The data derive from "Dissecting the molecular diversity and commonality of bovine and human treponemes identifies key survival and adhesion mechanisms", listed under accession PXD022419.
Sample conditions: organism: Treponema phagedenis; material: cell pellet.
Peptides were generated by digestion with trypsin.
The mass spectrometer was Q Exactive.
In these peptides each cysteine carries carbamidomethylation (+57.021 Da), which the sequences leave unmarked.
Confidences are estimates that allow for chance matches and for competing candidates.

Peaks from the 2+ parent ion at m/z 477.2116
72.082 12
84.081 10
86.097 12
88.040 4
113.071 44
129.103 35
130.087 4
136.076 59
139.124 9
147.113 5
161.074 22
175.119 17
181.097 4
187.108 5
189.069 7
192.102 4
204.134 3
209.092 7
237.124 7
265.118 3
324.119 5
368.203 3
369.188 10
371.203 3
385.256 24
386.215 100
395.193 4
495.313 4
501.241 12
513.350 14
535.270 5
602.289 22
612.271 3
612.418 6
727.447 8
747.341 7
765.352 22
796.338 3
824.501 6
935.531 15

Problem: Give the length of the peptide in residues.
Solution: It has 8 residues.

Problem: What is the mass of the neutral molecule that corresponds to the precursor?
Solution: (m/z − 1.00728) × 2 = 952.409 Da.

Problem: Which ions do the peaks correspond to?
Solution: 175.119 y1 | 386.215 y3 | 501.241 y4 | 602.289 y5 | 765.352 y6 | 189.069 b2 | 368.203 y3-18 | 369.188 y3-17 | 747.341 y6-18 | 161.074 a2 | 237.124 int. YT-28 | 265.118 int. YT | 88.040 D immonium | 136.076 Y immonium

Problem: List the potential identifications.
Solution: GMYTDPNR
Reliability: firm